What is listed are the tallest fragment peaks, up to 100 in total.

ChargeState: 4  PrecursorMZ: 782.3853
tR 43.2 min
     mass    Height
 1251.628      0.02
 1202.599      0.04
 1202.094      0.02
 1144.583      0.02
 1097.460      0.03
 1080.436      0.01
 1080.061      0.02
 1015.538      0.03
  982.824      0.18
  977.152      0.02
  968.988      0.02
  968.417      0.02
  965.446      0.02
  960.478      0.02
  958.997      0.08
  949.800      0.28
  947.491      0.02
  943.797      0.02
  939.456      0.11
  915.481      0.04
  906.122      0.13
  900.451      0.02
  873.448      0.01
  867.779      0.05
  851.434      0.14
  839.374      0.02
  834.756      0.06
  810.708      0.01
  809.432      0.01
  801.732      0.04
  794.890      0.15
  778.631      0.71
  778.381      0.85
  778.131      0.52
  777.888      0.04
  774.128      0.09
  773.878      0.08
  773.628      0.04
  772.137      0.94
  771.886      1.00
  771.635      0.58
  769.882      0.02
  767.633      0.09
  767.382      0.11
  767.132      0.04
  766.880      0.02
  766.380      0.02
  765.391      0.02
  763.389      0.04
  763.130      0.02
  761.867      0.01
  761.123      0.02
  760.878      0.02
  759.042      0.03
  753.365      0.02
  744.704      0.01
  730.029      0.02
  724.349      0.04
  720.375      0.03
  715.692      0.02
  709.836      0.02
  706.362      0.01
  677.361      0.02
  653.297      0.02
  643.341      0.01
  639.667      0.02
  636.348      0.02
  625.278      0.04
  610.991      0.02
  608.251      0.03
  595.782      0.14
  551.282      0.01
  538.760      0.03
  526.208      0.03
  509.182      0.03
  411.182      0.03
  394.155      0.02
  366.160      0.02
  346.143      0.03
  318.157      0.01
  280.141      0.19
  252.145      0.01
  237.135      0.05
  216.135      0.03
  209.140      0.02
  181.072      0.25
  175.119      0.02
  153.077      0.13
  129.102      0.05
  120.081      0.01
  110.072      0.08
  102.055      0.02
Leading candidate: (carb)-HVMDVVDEELSKLGLLDNHSSEFNVTR (very high, 99%)
Molecular formula: C133H212N38O47S | Theoretical neutral mass: 3125.5088 Da | Error: +1.1 ppm | Backbone bonds with an ion: 23 of 26 | Protein: Lon protease homolog, mitochondrial (LONP1, P36776)
Annotation: 175.119 = y1, 636.348 = y5, 765.391 = y6, 939.456 = y8, 538.760 = y9^2, 595.782 = y10^2, 653.297 = y11^2, 709.836 = y12^2, 766.380 = y13^2, 794.890 = y14^2, 851.434 = y15^2, 915.481 = y16^2, 958.997 = y17^2, 639.667 = y17^3, 1015.538 = y18^2, 677.361 = y18^3, 1080.061 = y19^2, 720.375 = y19^3, 1144.583 = y20^2, 763.389 = y20^3, 1202.094 = y21^2, 801.732 = y21^3, 1251.628 = y22^2, 834.756 = y22^3, 867.779 = y23^3, 906.122 = y24^3, 949.800 = y25^3, 982.824 = y26^3, 181.072 = b1, 280.141 = b2, 411.182 = b3, 526.208 = b4, 625.278 = b5, 724.349 = b6, 839.374 = b7, 968.417 = b8, 1097.460 = b9, 769.882 = b13^2, 968.988 = b17^2, 730.029 = b19^3, 759.042 = b20^3, 760.878 = b13-H2O^2, 960.478 = b17-NH3^2, 153.077 = a1, 252.145 = a2, 777.888 = precursor-H2O^4, 778.131 = precursor-NH3^4, 346.143 = internal VMD, 102.055 = Imm-E, 110.072 = Imm-H, 120.081 = Imm-F, 766.880 = y13^2 iso1, 778.381 = precursor-NH3^4 iso1, 778.631 = precursor-NH3^4 iso2, 1202.599 = y21^2 iso1

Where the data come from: The sample was obtained from Homo sapiens. Experimental condition: clinical group: histologically normal; time: fetal; material: ovary; extract: basic reversed-phase peptide fractionation; method: basic reversed-phase fractionation, LTQ Orbitrap Velos; fraction: 15. Enzyme: trypsin. Method used for fragmentation: HCD.